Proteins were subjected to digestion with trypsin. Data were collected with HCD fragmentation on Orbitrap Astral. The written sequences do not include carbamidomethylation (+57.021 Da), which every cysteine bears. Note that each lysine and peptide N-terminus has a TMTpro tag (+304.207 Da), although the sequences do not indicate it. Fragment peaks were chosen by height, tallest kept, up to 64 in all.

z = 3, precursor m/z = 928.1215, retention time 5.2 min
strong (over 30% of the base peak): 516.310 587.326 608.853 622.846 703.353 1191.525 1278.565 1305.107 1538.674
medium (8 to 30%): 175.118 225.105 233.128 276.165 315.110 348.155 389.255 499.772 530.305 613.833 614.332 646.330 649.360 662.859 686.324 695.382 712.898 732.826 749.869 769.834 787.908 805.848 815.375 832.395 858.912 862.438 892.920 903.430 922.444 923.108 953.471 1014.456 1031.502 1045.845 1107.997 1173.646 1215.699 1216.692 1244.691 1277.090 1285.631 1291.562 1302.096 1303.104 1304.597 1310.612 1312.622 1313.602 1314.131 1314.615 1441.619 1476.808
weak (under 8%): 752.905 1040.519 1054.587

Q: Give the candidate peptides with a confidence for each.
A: LRDEQLNAPYSCQAEGPCLTR
P(correct): 99%

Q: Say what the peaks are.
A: {"175.118": "y1", "276.165": "y2", "315.110": "internal GPC", "348.155": "internal PYS", "389.255": "y3", "530.305": "b6 2+", "587.326": "b7 2+", "613.833": "b8-H2O 2+", "614.332": "b8-NH3 2+", "622.846": "b8 2+", "646.330": "y5", "662.859": "b9-NH3 2+", "686.324": "y6-NH3", "703.353": "y6", "752.905": "b10 2+", "769.834": "y13 2+", "787.908": "b11-NH3 2+", "815.375": "y7-NH3", "832.395": "y7", "903.430": "y8", "922.444": "parent-NH3 3+", "1014.456": "y9-NH3", "1031.502": "y9", "1040.519": "b15 2+", "1173.646": "b7", "1191.525": "y10", "1216.692": "a8", "1244.691": "b8", "1278.565": "y11", "1441.619": "y12", "1538.674": "y13"}

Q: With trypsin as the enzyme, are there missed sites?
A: Number missed: 1, directly after R2.